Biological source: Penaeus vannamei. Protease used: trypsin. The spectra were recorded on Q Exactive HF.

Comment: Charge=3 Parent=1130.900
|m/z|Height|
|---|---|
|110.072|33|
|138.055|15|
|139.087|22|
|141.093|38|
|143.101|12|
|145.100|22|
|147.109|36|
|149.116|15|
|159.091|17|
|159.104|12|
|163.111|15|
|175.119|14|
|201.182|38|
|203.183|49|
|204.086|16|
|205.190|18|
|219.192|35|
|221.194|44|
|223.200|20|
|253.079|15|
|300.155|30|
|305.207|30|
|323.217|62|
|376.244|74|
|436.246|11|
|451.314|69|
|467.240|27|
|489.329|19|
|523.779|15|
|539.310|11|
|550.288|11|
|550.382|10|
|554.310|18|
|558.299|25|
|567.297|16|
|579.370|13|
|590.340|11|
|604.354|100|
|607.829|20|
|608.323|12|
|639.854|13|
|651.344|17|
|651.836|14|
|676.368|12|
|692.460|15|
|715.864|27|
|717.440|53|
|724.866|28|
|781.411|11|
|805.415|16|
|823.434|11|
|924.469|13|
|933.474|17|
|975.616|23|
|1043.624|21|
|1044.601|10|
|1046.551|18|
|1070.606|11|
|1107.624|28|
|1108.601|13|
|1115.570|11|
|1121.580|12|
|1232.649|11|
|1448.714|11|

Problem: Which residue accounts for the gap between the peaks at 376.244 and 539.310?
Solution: Here the gap is 163.066, a match for tyrosine (Y) with its residue mass of 163.063.

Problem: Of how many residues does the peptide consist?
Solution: A total of 24 residues.

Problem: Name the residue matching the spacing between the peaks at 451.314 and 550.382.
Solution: Spacing 99.068 -> valine (V), residue mass 99.068.

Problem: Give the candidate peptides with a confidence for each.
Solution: (+304.21)-AYHEQLSVSEITNAC(+57.02)FEPANQM(+15.99)VK(+304.21) [99%]

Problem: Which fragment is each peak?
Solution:
immonium H	110.072
b1	376.244
y1	451.314
b5++	467.240
b6++	523.779
b2	539.310
y2	550.382
y7++	554.310
b7-H2O++	558.299
b7++	567.297
b8-H2O++	607.829
b8-NH3++	608.323
b9-H2O++	651.344
b9-NH3++	651.836
b3	676.368
b10-H2O++	715.864
b10++	724.866
b11++	781.411
b4	805.415
b12-NH3++	823.434
b14++	924.469
b5	933.474
b6	1046.551
y7	1107.624
b7-H2O	1115.570
b8	1232.649
b10	1448.714

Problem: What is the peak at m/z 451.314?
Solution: The annotation at m/z 451.314 is y1, which stands for the last residue (K), charge 1+.

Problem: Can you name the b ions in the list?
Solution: b1, b2, b3, b4, b5, b6, b7, b8, b10, b11 and b14.